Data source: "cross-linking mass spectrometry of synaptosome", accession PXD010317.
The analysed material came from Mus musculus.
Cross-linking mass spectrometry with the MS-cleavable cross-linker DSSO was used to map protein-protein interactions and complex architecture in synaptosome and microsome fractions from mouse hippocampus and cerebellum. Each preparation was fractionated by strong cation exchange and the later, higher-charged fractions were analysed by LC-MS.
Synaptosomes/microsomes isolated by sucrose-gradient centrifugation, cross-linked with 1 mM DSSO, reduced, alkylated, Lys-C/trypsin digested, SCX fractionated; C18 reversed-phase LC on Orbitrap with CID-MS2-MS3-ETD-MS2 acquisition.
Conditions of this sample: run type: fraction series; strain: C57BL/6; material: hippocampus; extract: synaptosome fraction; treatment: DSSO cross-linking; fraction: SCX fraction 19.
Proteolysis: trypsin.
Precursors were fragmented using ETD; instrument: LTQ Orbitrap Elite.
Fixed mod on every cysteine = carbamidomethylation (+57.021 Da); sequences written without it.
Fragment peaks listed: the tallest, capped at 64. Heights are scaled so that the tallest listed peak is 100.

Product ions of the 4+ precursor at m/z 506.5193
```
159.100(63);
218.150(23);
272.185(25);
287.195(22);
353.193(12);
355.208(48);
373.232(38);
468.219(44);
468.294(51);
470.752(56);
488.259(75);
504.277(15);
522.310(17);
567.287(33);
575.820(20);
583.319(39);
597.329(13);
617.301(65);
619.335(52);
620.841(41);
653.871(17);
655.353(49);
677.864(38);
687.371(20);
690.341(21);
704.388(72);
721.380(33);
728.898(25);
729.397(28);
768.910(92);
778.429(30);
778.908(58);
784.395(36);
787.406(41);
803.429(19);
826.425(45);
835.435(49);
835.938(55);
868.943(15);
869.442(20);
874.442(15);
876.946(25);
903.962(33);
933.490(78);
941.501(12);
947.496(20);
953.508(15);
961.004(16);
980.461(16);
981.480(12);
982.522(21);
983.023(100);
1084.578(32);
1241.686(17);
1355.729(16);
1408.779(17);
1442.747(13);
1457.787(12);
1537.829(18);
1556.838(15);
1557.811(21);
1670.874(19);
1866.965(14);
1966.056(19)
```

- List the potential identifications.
  SLHLDSNRLPSLGEDTLR
Chance of being right: 99%
Other possibilities: none found

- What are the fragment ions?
  159.100 z1, 218.150 c2, 272.185 z2, 355.208 c3, 373.232 z3, 468.294 c4, 470.752 c8^2, 488.259 z4, 504.277 y4, 575.820 c10^2, 583.319 c5, 617.301 z5, 619.335 c11^2, 620.841 z11^2, 677.864 z12^2, 690.341 y6, 704.388 c13^2, 721.380 z13^2, 768.910 c14^2, 784.395 c7, 787.406 z7, 803.429 y7, 826.425 c15^2, 835.435 z15^2, 835.938 z15^2 iso1, 874.442 z8, 876.946 c16^2, 903.962 z16^2, 933.490 c17^2, 1084.578 z10, 1241.686 z11+H, 1355.729 z12+H, 1670.874 z15+H

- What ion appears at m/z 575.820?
  The ion at m/z 575.820 is c10^2, corresponding to the first 10 residues (SLHLDSNRLP), charge 2+.

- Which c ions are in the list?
  c2, c3, c4, c5, c7, c8, c10, c11, c13, c14, c15, c16 and c17.

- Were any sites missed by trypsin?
  1 altogether: after R8.